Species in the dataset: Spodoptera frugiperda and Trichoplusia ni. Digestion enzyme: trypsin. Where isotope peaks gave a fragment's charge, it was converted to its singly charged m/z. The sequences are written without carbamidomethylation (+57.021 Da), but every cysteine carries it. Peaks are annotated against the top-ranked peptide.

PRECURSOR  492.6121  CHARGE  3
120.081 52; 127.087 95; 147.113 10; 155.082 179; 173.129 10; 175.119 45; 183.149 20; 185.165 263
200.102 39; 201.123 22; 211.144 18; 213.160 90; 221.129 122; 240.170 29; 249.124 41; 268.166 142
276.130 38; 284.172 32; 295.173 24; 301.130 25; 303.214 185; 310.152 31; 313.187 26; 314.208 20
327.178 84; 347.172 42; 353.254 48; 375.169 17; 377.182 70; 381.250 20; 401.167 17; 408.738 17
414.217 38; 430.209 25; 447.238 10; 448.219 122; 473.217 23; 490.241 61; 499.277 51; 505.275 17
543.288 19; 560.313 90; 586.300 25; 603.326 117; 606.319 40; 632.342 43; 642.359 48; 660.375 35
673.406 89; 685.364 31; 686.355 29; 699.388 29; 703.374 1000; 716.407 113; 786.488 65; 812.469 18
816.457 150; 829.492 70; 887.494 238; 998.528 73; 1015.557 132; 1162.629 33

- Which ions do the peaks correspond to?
  175.119 = y1; 303.214 = y2; 505.275 = y4; 606.319 = y5; 703.374 = y6; 816.457 = y7; 408.738 = y7^2; 887.494 = y8; 1015.557 = y9; 1162.629 = y10; 632.342 = y11^2; 213.160 = b2; 314.208 = b3; 660.375 = b6; 685.364 = y6-18; 686.355 = y6-17; 998.528 = y9-17; 499.277 = y9-18^2; 642.359 = b6-18; 185.165 = a2; 173.129 = int VT-28; 183.149 = int LP-28; 200.102 = int QA; 201.123 = int VT; 211.144 = int LP; 221.129 = int TF-28; 249.124 = int TF; 313.187 = int QAL; 347.172 = int FQA; 377.182 = int TFQ; 401.167 = int PTSD; 448.219 = int TFQA; 120.081 = Imm-F

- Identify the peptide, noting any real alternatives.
  IVTFQALPTSDKR
Reliability: 0.99

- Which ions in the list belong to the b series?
  b2, b3 and b6.